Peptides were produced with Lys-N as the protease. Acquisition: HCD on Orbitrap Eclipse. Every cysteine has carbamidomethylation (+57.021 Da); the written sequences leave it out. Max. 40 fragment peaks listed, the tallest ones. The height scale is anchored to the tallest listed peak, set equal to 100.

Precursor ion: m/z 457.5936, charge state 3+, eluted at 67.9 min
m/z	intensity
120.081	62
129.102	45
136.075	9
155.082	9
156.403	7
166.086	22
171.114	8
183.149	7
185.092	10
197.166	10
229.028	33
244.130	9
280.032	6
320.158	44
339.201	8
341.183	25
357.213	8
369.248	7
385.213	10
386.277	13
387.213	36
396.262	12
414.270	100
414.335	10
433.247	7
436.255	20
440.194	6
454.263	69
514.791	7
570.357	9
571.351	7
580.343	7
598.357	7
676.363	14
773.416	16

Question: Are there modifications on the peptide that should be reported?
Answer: The answer is no.

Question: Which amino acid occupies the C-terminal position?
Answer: Phenylalanine, symbol F.

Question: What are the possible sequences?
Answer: KATLPSPDKLPGF
Est. probability: 0.99

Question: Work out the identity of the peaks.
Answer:
120.081 → F immonium
155.082 → internal PG
166.086 → y1
185.092 → internal PS
244.130 → internal DK
320.158 → y3
339.201 → b7-H2O^2+
341.183 → internal PDK
357.213 → internal DKL
386.277 → a4
387.213 → y7^2+
396.262 → b4-H2O
414.270 → b4
433.247 → y4
454.263 → internal PDKL
570.357 → a6
580.343 → b6-H2O
598.357 → b6
676.363 → y6
773.416 → y7

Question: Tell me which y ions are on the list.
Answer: y1, y3, y4, y6 and y7.